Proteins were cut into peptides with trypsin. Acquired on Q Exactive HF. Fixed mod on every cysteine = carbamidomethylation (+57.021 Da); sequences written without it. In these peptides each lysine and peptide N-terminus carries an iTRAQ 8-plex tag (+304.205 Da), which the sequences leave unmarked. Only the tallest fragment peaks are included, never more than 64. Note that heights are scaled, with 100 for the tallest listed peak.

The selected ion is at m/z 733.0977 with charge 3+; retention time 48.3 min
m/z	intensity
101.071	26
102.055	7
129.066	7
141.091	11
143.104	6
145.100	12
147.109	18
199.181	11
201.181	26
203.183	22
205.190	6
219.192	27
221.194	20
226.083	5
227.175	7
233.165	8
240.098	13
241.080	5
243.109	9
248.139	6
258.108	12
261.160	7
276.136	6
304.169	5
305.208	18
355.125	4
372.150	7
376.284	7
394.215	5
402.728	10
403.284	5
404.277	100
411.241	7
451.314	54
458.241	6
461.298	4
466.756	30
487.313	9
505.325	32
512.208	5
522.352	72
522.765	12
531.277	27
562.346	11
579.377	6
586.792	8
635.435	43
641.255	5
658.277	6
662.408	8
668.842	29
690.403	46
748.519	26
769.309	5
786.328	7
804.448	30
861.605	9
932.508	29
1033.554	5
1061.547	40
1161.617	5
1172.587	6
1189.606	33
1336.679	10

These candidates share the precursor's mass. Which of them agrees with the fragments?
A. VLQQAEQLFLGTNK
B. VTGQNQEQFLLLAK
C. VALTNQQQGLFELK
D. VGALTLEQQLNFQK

B; VTGQNQEQFLLLAK. Number of matched b and y ions: 2 for A, 14 for B, 2 for C and 4 for D.

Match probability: 99%
Peak assignments:
451.314 y1
522.352 y2
635.435 y3
748.519 y4
861.605 y5
404.277 b1
505.325 b2
562.346 b3
690.403 b4
804.448 b5
932.508 b6
1061.547 b7
1189.606 b8
1336.679 b9
487.313 b2-H2O
1172.587 b8-NH3
376.284 a1
662.408 a4
1033.554 a7
1161.617 a8
199.181 internal-LL-CO
227.175 internal-LL
233.165 internal-FL-CO
240.098 internal-QE-H2O
243.109 internal-QN
258.108 internal-QE
261.160 internal-FL
372.150 internal-NQE
101.071 imm(Q)
102.055 imm(E)
305.208 tag ion